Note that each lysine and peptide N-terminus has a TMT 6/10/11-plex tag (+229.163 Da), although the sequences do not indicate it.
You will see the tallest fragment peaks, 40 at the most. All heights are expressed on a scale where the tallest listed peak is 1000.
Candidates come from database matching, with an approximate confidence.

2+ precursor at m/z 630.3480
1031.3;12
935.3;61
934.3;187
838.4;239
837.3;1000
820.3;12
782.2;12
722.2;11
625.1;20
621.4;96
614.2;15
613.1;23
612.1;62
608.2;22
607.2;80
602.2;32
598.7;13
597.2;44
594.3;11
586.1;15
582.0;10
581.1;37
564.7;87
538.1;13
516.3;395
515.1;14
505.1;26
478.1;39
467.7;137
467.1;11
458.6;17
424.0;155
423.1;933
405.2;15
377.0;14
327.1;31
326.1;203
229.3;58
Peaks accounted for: {"326.1": "y3", "377.0": "b1", "423.1": "y4", "424.0": "y4 iso1", "478.1": "b2", "597.2": "a3", "607.2": "b3-18", "621.4": "p-18(2+)", "722.2": "b4", "837.3": "b5", "838.4": "b5 iso1", "934.3": "b6", "935.3": "b6 iso1"}
Top hit: FTFPDPPPL
Probability: 0.99
Other candidates: none close
Molecular formula: C60[13C]4H91N10[15N]O15; Explained intensity: 74%; Bond coverage: 5 of 8; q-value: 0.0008; Source protein: ATP-binding cassette sub-family F member 1 (ABCF1, Q8NE71); Residues: 612-620; Organism: Homo sapiens; Observed mass: 1258.681 Da; Termini: one end was not made by the enzyme; Order not shown by the fragments: F3-P4, P7-L9

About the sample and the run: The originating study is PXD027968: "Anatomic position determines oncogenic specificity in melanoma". Sample source (organism): Homo sapiens. The digesting enzyme was trypsin. Instrument: Orbitrap Fusion Lumos; fragmentation: CID. Fragment m/z values are accurate only to about 0.5.